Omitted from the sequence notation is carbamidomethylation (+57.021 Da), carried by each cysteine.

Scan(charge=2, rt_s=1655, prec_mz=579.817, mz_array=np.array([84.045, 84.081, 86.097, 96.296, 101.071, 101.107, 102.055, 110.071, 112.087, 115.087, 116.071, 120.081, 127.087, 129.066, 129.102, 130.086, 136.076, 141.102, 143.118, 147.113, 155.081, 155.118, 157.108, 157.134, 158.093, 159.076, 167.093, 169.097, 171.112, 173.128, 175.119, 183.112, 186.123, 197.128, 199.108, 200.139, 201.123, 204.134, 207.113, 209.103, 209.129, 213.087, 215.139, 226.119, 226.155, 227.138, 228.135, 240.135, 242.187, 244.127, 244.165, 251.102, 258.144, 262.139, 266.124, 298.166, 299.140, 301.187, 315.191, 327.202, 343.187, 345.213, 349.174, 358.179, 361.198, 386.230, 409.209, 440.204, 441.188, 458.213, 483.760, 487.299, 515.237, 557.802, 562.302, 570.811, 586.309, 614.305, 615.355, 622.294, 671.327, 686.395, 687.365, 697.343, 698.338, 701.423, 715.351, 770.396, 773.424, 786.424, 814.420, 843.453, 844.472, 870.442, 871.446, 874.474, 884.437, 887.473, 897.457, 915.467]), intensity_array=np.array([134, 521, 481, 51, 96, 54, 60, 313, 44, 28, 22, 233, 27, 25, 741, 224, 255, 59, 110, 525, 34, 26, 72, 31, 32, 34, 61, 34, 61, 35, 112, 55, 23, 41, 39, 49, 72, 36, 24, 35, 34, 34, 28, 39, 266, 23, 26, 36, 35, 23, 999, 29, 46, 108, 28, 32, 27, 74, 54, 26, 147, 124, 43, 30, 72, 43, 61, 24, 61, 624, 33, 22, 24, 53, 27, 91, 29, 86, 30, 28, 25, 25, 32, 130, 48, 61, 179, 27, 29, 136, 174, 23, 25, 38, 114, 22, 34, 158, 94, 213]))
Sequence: RWN(deam)GVTVTPK (confidence 0.99)
Modifications: deamidation on N3 | Molecular formula: C52H83N15O15 | Theoretical neutral mass: 1157.6193 Da | Cleavages seen: 8 of 9 | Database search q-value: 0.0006 | Neutral mass: 1157.619 Da
Explained peaks: 84.081 (immonium K-17), 101.107 (immonium K), 112.087 (immonium R-17), 129.102 (y1-18), 130.086 (y1-17), 147.113 (y1), 226.155 (y2-18), 227.138 (y2-17), 240.135 (GVT-18 internal), 244.165 (y2), 258.144 (GVT internal), 299.140 (b5-17^2), 315.191 (a2), 327.202 (y3-18), 343.187 (b2), 345.213 (y3), 349.174 (b6-18^2), 358.179 (b6^2), 440.204 (b3-18), 441.188 (b3-17), 458.213 (b3), 515.237 (b4), 570.811 (p-18^2), 586.309 (a5), 614.305 (b5), 697.343 (b6-18), 701.423 (y7), 715.351 (b6), 786.424 (a7), 814.420 (b7), 887.473 (a8), 897.457 (b8-18), 915.467 (b8)

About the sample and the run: The sample analysed here came from Escherichia coli. enzyme=trypsin. Acquisition details: instrument Q Exactive, fragmentation HCD.